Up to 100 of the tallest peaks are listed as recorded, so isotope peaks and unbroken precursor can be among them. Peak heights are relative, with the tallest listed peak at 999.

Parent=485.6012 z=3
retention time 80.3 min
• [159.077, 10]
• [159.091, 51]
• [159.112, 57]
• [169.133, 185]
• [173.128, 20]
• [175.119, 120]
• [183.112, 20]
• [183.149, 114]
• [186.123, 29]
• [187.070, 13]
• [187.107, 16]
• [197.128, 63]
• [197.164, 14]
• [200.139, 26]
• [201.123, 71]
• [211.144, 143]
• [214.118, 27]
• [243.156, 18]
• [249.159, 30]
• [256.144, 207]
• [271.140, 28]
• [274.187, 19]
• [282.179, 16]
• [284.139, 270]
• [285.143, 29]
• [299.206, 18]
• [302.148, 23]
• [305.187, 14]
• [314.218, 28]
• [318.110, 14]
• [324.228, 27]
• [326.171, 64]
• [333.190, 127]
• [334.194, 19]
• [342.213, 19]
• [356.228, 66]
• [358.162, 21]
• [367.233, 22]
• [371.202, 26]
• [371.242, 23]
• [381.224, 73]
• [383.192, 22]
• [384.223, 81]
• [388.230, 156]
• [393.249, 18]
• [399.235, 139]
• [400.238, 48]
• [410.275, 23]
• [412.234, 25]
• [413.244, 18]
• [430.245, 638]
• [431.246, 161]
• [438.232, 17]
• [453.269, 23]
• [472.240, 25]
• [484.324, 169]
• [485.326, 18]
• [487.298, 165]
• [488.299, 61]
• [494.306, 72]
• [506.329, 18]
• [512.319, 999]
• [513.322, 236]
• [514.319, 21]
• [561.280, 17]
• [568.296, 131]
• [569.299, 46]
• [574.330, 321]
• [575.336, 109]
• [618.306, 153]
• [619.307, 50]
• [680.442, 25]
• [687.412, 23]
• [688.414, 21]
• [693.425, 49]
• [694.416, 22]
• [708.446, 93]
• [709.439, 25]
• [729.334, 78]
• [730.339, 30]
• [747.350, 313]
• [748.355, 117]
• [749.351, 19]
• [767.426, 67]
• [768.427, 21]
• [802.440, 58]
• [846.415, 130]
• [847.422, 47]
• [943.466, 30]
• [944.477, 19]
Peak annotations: b6 512.319; y3 430.245; y6 747.350; int(PW) 284.139; b6+i 513.322; int(PW-28) 256.144; int(PV-28) 169.133; a6 484.324; y3+i 431.246; y5 618.306; int(LP) 211.144; b5 399.235; y7 846.415; y2 333.190; y6+i 748.355; int(LP-28) 183.149; b8 708.446; y6-18 729.334; b5-18 381.224; b6-18 494.306; int(PVE) 326.171; int(PV) 197.128; imm. W 159.091; y5+i 619.307; b5+i 400.238; y7+i 847.422; y8 943.466; y6-18+i 730.339; b2 186.123; int(PW)+i 285.143; int(GGVG) 271.140; a4 314.218; int(GGV) 214.118; y3-18 412.234; y8(2+) 472.240; a8 680.442; a5 371.242; int(PVEG) 383.192; int(VGLP) 367.233; b4 342.213; y8+i 944.477; y2+i 334.194; a6+i 485.326; y4 561.280; int(EGM) 318.110; b7(2+) 305.187; int(EG) 187.070; int(EG-28) 159.077
Likeliest peptide: KGGVGLPVEGMPWK
ID confidence: confident, 99%
PTMs: none
Elemental formula: C67H107N17O17S
Monoisotopic mass: 1453.7752 Da
Matched intensity: 71%
Bond coverage: 10 of 13
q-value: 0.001
Observed mass: 1453.782 Da
Residues the ladder does not order: K1-G2, G3-V4, W13-K14

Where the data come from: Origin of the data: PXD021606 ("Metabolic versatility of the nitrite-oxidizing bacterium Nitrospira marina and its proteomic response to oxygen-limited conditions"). Taxon: Nitrospira marina Nb-295. Nitrospira marina Nb-295 genome was analysed and its physiology tested; the proteome was compared between cultures grown at atmospheric O2 (~200 µM) and O2-limiting conditions (~5.6 µM). Cells were harvested in exponential growth from replicate cultures of each treatment and analysed by shotgun proteomics with spectral counting. Proteins were digested with trypsin. Tandem mass spectra were obtained on Q Exactive.